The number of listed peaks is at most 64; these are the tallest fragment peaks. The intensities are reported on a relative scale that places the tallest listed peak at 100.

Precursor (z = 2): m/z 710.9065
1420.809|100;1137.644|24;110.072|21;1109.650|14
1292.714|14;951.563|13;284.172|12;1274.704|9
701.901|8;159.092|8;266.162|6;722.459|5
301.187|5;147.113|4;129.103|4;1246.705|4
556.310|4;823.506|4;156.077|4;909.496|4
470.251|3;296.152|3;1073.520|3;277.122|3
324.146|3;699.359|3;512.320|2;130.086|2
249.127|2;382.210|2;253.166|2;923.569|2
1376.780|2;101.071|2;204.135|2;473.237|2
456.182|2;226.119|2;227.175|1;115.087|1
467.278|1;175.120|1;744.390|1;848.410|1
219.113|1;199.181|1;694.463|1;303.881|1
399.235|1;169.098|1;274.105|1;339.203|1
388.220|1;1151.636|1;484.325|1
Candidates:
1) IRELPITQWHK - 99%
PTMs: none
Monoisotopic mass: 1419.7987 Da
Error: -0.2 ppm
Protein: Uncharacterized protein (NCAV_1162, A0A2K5ARU7)
Marked peaks: 1420.81 p, 1137.64 b9, 110.07 H immonium, 1109.65 a9, 951.56 b8, 284.17 y2, 1274.70 b10, 701.90 p-H2O²⁺, 159.09 W immonium, 266.16 y2-H2O, 722.46 b6, 147.11 y1, 129.10 y1-H2O, 1246.71 a10, 823.51 b7, 909.50 y7, 470.25 y3, 699.36 y5, 512.32 b4, 130.09 y1-NH3, 382.21 b3-NH3, 253.17 b2-NH3, 923.57 a8, 101.07 Q immonium, 467.28 b8-H2O²⁺, 694.46 a6, 399.24 b3, 484.33 a4

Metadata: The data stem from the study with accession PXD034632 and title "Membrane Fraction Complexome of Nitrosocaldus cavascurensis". The sample originates from Candidatus Nitrosocaldus cavascurensis. Experimental condition: material: cell membrane fraction; medium: freshwater medium with 1 mM ammonium chloride and 1 mM pyruvate; setting: bioreactor batch culture at 68 °C, pH 7.0; extract: n-dodecyl-beta-D-maltoside solubilized membrane proteins, blue-native PAGE gel bands. The digest was prepared with trypsin. MS instrument: Q Exactive HF. Fragment peaks have been charge-reduced to 1+ wherever their charge could be determined.